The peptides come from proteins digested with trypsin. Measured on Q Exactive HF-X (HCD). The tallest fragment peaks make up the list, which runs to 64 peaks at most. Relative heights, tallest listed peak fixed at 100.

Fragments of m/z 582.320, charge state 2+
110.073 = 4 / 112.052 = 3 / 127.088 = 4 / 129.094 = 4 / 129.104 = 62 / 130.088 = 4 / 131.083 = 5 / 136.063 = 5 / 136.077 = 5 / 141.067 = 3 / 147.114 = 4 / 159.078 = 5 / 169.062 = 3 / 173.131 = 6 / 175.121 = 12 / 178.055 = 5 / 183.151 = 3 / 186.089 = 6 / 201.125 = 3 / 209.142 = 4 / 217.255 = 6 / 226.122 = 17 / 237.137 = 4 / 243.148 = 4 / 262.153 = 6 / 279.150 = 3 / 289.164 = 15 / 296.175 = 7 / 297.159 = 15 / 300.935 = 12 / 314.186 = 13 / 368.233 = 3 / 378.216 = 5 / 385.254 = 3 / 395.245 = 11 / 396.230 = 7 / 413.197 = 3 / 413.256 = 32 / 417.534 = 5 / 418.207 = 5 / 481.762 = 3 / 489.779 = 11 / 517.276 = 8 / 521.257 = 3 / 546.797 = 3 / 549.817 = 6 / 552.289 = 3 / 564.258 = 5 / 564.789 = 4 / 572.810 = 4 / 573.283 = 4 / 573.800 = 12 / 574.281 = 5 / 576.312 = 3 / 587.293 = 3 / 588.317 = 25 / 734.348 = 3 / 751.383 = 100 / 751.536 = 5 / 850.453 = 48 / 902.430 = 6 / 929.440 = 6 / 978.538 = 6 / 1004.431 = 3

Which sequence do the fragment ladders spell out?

The precursor at m/z 582.320, charge 2+, has a neutral mass of 1162.625 Da.

The y series is read from the C-terminus and starts from water plus a proton (19.018):
y1 175.121: +156.103 = R
y2 289.164: +114.043 = N
y3 418.207: +129.043 = E
y4 517.276: +99.069 = V
y5 588.317: +71.041 = A
y6 751.383: +163.066 = Y
y7 850.453: +99.070 = V
y8 978.538: +128.085 = K
The gap from the last y ion to the whole peptide (MH+) is 185.09, which corresponds to a gap that fits A + N, or G + Q (order open)

b series read N-terminus first; origin at a proton (1.007):
b2 186.089: +185.082 = a gap that fits A + N, or G + Q (order open)
b3 314.186: +128.097 = K
b4 413.256: +99.070 = V
b5 576.312: +163.056 = Y

Reading, N- to C-terminus: [185.082 Da]KVYAVENR (unresolved stretches are given as masses).

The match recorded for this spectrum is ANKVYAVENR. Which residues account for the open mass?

AN weighs 185.080, for the gap of 185.082.
Total: 1162.609 Da calculated, 1162.625 Da from the precursor.

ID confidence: very strong
Fragment annotation:
- Y immonium, 136.08
- b2-NH3, 169.06
- y1, 175.12
- b2, 186.09
- int NK, 243.15
- y2, 289.16
- b3-H2O, 296.18
- b3-NH3, 297.16
- b3, 314.19
- b4-H2O, 395.25
- b4-NH3, 396.23
- b4, 413.26
- y3, 418.21
- y8++, 489.78
- y4, 517.28
- y9++, 546.80
- precursor-NH3++, 573.80
- b5, 576.31
- y5, 588.32
- y6-NH3, 734.35
- y6, 751.38
- y7, 850.45
- y8, 978.54